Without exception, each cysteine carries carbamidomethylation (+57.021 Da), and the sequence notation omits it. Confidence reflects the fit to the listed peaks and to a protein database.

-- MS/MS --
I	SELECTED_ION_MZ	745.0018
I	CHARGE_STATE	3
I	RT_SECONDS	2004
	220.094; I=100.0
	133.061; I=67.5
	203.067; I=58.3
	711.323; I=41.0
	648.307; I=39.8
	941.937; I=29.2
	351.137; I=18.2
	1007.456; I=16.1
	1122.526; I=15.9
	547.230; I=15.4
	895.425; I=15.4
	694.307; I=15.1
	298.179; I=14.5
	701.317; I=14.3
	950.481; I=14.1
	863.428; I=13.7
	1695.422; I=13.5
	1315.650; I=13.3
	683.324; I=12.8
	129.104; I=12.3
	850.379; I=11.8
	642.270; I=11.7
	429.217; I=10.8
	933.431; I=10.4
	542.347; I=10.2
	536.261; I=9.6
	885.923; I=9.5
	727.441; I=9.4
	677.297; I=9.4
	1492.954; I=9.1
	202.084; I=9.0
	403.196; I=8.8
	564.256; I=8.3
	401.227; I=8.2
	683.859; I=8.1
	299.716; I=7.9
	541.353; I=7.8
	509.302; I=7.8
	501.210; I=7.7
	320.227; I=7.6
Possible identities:
#1 NPTNHFPSSEGDSSKPSLMSN: fairly confident, 90%
Chemical formula: C92H141N27O36S; Mass error: +3.7 ppm; Share of listed intensity explained: 67%; Cleavages seen: 8 of 20; Protein match: Bone morphogenetic protein 15 (BMP15, O95972); Protein's organism: Homo sapiens
Fragment ions: 133.061 -> y1, 202.084 -> y2-H2O, 203.067 -> y2-NH3, 220.094 -> y2, 298.179 -> internal PSL, 351.137 -> y3, 429.217 -> internal PSLM, 536.261 -> a5, 547.230 -> b5-NH3, 564.256 -> b5, 642.270 -> b12++, 648.307 -> y6, 683.324 -> a6, 711.323 -> b6, 863.428 -> y8, 933.431 -> y9-NH3, 941.937 -> b18++, 1007.456 -> b19++

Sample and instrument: The sample was prepared from Homo sapiens. Fragmentation type: HCD.